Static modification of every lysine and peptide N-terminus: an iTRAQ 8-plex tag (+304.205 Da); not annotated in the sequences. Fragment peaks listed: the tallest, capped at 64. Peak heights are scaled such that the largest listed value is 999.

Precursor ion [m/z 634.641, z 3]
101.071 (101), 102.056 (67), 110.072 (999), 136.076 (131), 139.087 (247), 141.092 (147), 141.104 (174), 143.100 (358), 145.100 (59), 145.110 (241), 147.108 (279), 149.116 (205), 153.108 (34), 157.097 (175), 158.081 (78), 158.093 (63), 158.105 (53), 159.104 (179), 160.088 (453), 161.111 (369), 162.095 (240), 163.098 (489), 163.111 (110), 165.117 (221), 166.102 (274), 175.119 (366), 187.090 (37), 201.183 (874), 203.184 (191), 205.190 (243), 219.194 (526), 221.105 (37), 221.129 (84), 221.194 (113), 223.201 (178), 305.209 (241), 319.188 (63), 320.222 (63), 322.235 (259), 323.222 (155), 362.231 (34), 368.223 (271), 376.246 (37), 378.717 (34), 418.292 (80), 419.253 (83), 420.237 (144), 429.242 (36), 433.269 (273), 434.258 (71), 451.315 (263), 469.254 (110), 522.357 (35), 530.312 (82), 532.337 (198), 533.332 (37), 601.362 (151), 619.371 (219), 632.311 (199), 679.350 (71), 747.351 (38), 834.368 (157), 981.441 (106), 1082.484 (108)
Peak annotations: 101.071 is imm Q; 110.072 is imm H; 136.076 is imm Y; 158.093 is y(1)-NH3; 175.119 is y(1); 305.209 is intact tag; 378.717 is b(4)++; 420.237 is b(5)-H2O++; 429.242 is b(5)++; 433.269 is b(1); 469.254 is y(5)-CH4SO; 532.337 is b(2); 601.362 is b(3)-H2O; 619.371 is b(3); 632.311 is y(6)-CH4SO; 834.368 is y(8)-CH4SO; 981.441 is y(9)-CH4SO; 1082.484 is y(10)-CH4SO
Proposed sequence: QVSHTFSDYGPGM(+15.99)R (probable, 90%)
Theoretical neutral mass: 1900.9045 Da
Bonds covered: 6 of 13
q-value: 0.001
Protein: F-box protein 2 (A0A3Q1GTF2)
Position in protein: 132-145
Species: Acanthochromis polyacanthus
Observed mass: 1900.901 Da
Residues the ladder does not order: F6-M13

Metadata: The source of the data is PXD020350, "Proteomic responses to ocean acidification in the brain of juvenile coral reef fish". organism=Acanthochromis polyacanthus. Recorded for this sample: material: whole brain; time: juvenile, 5 weeks old; extract: protein, tryptic peptides, SCX fractionated; mixed channels: control and elevated CO2 (short-term, long-term, inter-generational) for sensitive and tolerant parental phenotypes. Digested with trypsin. Spectrometer: Q Exactive HF.